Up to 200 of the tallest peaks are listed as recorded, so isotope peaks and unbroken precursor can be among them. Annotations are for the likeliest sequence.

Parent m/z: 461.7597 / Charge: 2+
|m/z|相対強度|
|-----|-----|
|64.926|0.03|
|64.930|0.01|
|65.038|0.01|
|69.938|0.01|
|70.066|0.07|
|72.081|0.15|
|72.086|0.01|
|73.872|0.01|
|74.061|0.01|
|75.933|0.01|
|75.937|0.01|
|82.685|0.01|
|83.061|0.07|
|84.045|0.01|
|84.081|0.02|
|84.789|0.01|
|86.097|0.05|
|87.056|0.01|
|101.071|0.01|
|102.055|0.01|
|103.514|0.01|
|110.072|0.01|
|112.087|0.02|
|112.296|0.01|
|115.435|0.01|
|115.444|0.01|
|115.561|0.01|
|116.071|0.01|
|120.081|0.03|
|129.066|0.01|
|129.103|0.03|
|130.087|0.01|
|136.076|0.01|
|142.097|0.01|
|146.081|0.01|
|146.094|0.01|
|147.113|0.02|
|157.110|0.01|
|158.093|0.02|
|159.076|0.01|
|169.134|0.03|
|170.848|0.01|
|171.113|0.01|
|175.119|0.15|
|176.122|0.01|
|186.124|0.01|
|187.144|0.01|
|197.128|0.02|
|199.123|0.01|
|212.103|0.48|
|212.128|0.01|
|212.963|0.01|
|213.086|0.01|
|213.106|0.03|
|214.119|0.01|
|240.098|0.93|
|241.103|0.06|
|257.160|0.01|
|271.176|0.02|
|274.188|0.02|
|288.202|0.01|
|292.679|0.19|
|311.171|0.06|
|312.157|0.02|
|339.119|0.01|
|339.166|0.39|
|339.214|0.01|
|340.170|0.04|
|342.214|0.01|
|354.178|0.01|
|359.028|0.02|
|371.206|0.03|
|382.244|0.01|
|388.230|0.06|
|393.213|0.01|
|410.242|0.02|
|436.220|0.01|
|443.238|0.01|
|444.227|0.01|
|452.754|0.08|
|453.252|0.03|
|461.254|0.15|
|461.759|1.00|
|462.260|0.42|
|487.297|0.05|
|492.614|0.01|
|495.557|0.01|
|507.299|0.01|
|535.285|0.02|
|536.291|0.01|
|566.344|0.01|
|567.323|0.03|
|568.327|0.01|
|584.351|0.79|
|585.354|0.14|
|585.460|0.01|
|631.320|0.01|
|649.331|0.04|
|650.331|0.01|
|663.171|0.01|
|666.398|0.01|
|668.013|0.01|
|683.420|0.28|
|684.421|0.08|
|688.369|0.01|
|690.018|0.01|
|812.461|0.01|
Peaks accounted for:
70.07 → immonium P
72.08 → immonium V
84.05 → immonium Q-NH3
87.06 → immonium N
101.07 → a1
112.09 → immonium R-NH3
157.11 → y1-H2O
158.09 → y1-NH3
169.13 → internal VP-CO
175.12 → y1
176.12 → y1 isotope
186.12 → internal VN-CO
197.13 → internal VP
212.10 → a2
214.12 → internal VN
240.10 → b2
241.10 → b2 isotope
257.16 → y2-NH3
274.19 → y2
292.68 → y5++
311.17 → a3
339.17 → b3
340.17 → b3 isotope
342.21 → y6++
371.21 → y3-NH3
388.23 → y3
410.24 → internal VPVN
436.22 → b4
452.75 → parent-H2O++
453.25 → parent-H2O++ isotope
461.76 → parent++
462.26 → parent++ isotope
487.30 → y4
535.29 → b5
536.29 → b5 isotope
567.32 → y5-NH3
568.33 → y5-NH3 isotope
584.35 → y5
585.35 → y5 isotope
631.32 → b6-H2O
649.33 → b6
650.33 → b6 isotope
666.40 → y6-NH3
683.42 → y6
684.42 → y6 isotope
Candidate: QE[Dehydrated]VPVNVR
Certainty: likely, 75%

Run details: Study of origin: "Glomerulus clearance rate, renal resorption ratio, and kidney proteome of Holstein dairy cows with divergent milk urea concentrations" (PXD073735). Source organism: Bos taurus. Recorded for this sample: strain: German Holstein; material: kidney cortex and medulla; medium: total mixed ration, 15% crude protein. The enzyme used for digestion was trypsin. Instrument = Q Exactive HF.